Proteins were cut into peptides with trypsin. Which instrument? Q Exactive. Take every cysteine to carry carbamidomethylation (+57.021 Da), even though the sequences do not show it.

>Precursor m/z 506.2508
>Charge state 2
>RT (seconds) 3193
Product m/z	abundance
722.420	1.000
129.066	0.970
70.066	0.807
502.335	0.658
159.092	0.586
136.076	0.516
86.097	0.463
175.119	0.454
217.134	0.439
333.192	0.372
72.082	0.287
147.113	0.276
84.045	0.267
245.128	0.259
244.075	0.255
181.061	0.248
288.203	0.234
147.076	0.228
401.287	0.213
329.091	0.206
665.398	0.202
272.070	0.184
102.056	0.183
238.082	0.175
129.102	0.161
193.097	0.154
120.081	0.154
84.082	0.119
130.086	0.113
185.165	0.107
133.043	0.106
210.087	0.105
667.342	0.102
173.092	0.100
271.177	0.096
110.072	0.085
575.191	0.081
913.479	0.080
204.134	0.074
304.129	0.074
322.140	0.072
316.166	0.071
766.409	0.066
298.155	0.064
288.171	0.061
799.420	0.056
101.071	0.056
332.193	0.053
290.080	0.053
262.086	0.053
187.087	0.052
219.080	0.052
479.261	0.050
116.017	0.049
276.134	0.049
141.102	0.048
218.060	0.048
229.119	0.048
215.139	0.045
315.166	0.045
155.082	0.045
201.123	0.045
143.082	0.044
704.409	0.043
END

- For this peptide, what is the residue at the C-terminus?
  R, that is, arginine.

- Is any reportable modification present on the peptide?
  No, there is none to report.

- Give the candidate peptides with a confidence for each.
  ECGYTLLR, high, 99%

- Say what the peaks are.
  {"84.045": "imm. E-H2O", "86.097": "imm. L/I", "102.056": "a1", "133.043": "imm. C(cam)", "136.076": "imm. Y", "175.119": "y1", "262.086": "a2", "271.177": "y2-NH3", "272.070": "b2-H2O", "288.203": "y2", "290.080": "b2", "304.129": "internal-GYT-H2O", "322.140": "internal-GYT", "329.091": "b3-H2O", "401.287": "y3", "502.335": "y4", "665.398": "y5", "704.409": "y6-H2O", "722.420": "y6"}